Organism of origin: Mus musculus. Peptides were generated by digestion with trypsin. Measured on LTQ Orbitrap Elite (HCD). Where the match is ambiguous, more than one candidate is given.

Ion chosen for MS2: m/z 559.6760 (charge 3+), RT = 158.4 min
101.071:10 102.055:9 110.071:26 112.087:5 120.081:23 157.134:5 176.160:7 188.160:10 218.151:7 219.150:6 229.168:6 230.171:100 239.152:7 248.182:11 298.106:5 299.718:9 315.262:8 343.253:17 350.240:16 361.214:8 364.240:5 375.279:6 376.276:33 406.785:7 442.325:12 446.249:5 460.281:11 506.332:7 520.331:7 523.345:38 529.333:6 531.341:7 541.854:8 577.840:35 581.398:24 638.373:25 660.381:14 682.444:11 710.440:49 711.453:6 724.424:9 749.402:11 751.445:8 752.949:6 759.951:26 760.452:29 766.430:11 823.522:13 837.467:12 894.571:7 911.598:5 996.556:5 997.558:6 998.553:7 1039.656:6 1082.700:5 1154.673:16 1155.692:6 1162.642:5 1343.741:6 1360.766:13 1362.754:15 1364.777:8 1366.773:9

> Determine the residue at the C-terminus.
Lysine, K.

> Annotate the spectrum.
ion	m/z
immonium Q	101.07
immonium E	102.06
immonium R-NH3	112.09
immonium F	120.08
tag ion	230.17
b3(2+)	299.72
a1	315.26
b1	343.25
b4(2+)	364.24
y1	376.28
b2	442.33
b7(2+)	520.33
y2	523.35
b8(2+)	577.84
b3-NH3	581.40
y3	638.37
b4-NH3	710.44
y4-NH3	749.40
y4	766.43
b5-NH3	823.52
y5	837.47
b6-NH3	894.57
b6	911.60
b7	1039.66
b8	1154.67

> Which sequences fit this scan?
{"[TMT6plex]-LVREIAQDFK[TMT6plex]": "high"}

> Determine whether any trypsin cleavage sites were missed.
The missed-cleavage count is 1, with no cut after R3.